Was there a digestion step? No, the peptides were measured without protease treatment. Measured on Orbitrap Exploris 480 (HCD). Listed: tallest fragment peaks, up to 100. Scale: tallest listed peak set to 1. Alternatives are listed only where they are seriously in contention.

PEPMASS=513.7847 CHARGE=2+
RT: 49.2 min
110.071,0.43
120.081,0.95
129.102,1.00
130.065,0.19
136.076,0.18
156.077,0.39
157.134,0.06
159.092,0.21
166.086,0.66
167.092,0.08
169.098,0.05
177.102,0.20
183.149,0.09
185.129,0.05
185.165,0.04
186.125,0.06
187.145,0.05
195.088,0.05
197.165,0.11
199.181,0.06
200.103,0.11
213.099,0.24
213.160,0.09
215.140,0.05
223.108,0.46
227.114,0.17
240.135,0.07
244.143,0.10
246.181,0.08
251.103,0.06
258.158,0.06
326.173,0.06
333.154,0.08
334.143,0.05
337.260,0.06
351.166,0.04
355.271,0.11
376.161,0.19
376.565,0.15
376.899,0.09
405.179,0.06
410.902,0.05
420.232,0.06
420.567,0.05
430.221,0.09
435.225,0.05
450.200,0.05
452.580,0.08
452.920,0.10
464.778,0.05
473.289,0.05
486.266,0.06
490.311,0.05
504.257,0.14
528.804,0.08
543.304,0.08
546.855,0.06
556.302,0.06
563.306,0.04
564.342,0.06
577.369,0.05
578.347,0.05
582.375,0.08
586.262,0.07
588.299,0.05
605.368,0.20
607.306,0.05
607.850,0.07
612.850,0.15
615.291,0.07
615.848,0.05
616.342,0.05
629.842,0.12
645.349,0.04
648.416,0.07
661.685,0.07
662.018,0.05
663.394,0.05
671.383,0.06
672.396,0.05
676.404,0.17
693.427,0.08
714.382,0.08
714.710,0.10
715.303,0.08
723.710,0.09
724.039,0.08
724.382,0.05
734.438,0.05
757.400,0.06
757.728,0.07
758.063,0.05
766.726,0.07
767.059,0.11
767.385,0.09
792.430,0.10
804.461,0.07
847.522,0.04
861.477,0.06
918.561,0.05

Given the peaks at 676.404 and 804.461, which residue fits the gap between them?
Gap of 128.057 observed, consistent with residue mass 128.059 for glutamine (Q).

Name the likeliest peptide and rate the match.
KIISYAQGF
Conf.: confident, 99%

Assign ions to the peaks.
120.081 -> F immonium; 136.076 -> Y immonium; 166.086 -> y1; 167.092 -> y1 13C; 223.108 -> y2; 333.154 -> y3-H2O; 334.143 -> y3-NH3; 337.260 -> b3-H2O; 351.166 -> y3; 355.271 -> b3; 405.179 -> y4-NH3; 435.225 -> int(ISYA); 450.200 -> int(SYAQ); 577.369 -> a5; 605.368 -> b5; 676.404 -> b6; 804.461 -> b7; 861.477 -> b8
Looks chimeric with: SRWLKTRQVCPLDNREWEFQKYGH [z=6] - 156.077 -> y1; 213.099 -> y2; 244.143 -> b2; 376.161 -> y3; 430.221 -> b3; 504.257 -> y4; 543.304 -> b4